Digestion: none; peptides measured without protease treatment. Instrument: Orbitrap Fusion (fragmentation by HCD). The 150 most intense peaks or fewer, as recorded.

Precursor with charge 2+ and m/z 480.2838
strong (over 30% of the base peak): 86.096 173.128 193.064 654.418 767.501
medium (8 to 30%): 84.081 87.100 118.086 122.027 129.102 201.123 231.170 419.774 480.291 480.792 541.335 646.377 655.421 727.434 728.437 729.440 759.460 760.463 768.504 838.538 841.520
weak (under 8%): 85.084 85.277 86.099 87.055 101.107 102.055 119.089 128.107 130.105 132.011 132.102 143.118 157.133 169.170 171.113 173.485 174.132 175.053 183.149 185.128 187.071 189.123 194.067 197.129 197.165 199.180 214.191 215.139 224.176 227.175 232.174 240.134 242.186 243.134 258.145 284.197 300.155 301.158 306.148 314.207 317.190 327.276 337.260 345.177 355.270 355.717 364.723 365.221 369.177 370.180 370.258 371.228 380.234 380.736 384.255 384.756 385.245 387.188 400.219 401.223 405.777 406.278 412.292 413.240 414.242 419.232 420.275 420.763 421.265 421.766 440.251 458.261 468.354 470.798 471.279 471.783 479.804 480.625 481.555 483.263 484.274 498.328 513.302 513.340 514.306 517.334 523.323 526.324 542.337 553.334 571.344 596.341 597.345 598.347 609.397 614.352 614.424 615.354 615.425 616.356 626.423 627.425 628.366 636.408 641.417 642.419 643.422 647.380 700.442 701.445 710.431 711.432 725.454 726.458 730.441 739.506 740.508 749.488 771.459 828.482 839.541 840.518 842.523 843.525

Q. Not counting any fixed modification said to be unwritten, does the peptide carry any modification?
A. Nope.

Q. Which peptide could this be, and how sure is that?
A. {"KLLGEIIAC": "99%"}

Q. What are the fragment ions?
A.
- L/I immonium, 86.096
- b7, 767.501
- b6, 654.418
- y2, 193.064
- K-NH3 immonium, 84.081
- b7 isotope, 768.504
- b8^2, 419.774
- b8, 838.538
- y1, 122.027
- b5, 541.335
- b6 isotope, 655.421
- L/I immonium isotope, 87.100
- LGE internal, 300.155
- b7^2, 384.255
- LLGE internal, 413.240
- a6, 626.423
- y2-H2O, 175.053
- b8^2 isotope, 420.275
- b8 isotope, 839.541
- b3, 355.270
- IA internal, 185.128
- LL internal, 227.175
- LL-CO internal, 199.180
- a7, 739.506
- precursor-H2O^2, 471.279
- LG internal, 171.113
- b5 isotope, 542.337
- b7^2 isotope, 384.756
- EI-CO internal, 215.139
- y3, 306.148
- LG-CO internal, 143.118
- b5-H2O, 523.323
- b3-H2O, 337.260
- a5, 513.340
- a3, 327.276
- b2, 242.186
- IA-CO internal, 157.133
- EI internal, 243.134
- a6 isotope, 627.425
- b6-H2O, 636.408
- a2, 214.191
- y4-H2O, 401.223
- K-NH3 immonium isotope, 85.084
- y4, 419.232
- E immonium, 102.055
- GE internal, 187.071
- a7 isotope, 740.508
- precursor-H2O^2 isotope, 471.783
- y2 isotope, 194.067
- LLGE internal isotope, 414.242
- b2-H2O, 224.176
- LLG internal, 284.197
- b4, 412.292
- LGE internal isotope, 301.158
- b7-H2O, 749.488
- a1, 101.107
Likely also present: SLLEKSLGL [z=2] - y1 132.102, y2 189.123, b2 201.123, b3 314.207, y5 517.334, b5 571.344, y6 646.377, y7 759.460, b7 771.459, b8 828.482